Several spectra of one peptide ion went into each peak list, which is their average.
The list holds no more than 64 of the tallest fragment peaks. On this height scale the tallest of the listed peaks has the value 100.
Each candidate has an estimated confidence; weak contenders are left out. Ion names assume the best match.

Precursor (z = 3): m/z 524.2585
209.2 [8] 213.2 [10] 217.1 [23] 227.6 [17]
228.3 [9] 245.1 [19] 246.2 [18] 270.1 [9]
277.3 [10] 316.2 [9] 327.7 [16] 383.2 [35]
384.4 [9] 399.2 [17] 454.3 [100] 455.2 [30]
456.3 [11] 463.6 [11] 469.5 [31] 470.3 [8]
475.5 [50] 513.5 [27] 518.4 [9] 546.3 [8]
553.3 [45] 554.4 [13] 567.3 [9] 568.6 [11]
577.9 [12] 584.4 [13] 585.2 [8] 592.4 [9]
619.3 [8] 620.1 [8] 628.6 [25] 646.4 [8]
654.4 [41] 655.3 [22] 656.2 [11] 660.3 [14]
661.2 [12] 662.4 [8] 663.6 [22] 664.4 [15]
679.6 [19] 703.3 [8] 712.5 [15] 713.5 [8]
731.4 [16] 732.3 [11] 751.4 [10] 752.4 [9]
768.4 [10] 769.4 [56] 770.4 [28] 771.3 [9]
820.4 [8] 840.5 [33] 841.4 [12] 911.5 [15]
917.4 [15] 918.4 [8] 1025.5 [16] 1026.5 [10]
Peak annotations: 246.2 = y2, 383.2 = y3, 454.3 = y4, 553.3 = y5, 277.3 = y5^2, 654.4 = y6, 327.7 = y6^2, 769.4 = y7, 840.5 = y8, 911.5 = y9, 1025.5 = y10, 513.5 = y10^2, 577.9 = y11^2, 628.6 = y12^2, 712.5 = y14^2, 475.5 = y14^3, 245.1 = b2, 316.2 = b3, 209.2 = b4^2, 546.3 = b5, 660.3 = b6, 731.4 = b7, 917.4 = b9, 751.4 = y7-H2O, 619.3 = y12-H2O^2, 399.2 = b4-H2O, 217.1 = a2, 663.6 = b13^2 or y13^2, 384.4 = y3 M+1, 455.2 = y4 M+1, 554.4 = y5 M+1, 655.3 = y6 M+1, 770.4 = y7 M+1, 841.4 = y8 M+1, 918.4 = b9 M+1, 1026.5 = y10 M+1
Suggested sequence: FPATENAAN[Deamidated]TVAHAR 99%
Mods: deamidation on N9 | Molecular formula: C67H103N21O23 | Calculated monoisotopic mass: 1569.7536 Da | From protein: Phospho-2-dehydro-3-deoxyheptonate aldolase, Phe-sensitive (aroG, P0AB91) | Position in protein: 26-40 | Organism: Escherichia coli | Order taken from the database: A14-R15

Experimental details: In terms of species, the sample is from Escherichia coli. Precursor fragmentation: HCD. MS2 resolution: low (0.5 m/z tolerance).